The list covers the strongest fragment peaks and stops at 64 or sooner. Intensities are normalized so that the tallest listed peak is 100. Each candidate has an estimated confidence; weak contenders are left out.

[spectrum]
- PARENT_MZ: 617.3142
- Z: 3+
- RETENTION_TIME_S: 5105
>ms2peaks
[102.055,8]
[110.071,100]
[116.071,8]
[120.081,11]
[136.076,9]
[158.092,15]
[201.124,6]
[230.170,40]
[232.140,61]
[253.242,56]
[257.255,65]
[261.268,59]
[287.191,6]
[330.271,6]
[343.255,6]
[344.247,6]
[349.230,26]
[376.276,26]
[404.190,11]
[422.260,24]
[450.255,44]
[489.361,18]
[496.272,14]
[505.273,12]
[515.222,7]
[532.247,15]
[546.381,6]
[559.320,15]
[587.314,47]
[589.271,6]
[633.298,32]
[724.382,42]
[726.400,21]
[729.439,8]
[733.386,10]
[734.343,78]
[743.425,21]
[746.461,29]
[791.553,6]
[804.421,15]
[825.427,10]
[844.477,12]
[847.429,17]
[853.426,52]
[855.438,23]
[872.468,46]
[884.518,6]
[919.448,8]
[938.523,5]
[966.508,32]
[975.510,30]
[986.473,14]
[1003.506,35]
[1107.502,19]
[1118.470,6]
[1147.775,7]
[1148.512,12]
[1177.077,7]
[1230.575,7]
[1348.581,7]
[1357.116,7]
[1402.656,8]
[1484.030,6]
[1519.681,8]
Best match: (+229.16)-RLEDEMITTQGDGR
Estimated confidence: 0.99
Mods: a TMT 6/10/11-plex tag on the N-terminus | Mass error: +0.3 ppm | Explained intensity: 37% | Order not fixed by the main ion series: R1-D4, G11-D12, G13-R14
Ion assignments: 232.140 [y2+], 404.190 [y4+], 532.247 [y5+], 633.298 [y6+], 734.343 [y7+], 847.429 [y8+], 1107.502 [y10+], 743.425 [b4+], 872.468 [b5+], 1003.506 [b6+], 158.092 [y1-NH3+], 515.222 [y5-NH3+], 726.400 [b4-NH3+], 855.438 [b5-NH3+], 986.473 [b6-NH3+], 844.477 [a5+], 975.510 [a6+], 102.055 [imm(E)], 230.170 [tag ion]

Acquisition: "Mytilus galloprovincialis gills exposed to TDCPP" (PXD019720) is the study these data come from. Origin (species): Mytilus galloprovincialis. Sample details: run type: fraction series; material: gills; mixed conditions: control, solvent control (acetone) and TDCPP 10 µg/L at 7 and 28 days; extract: high pH reversed-phase peptide fraction; fraction: fraction 1. Cleavage enzyme: trypsin. Instrument for these spectra: LTQ Orbitrap Elite.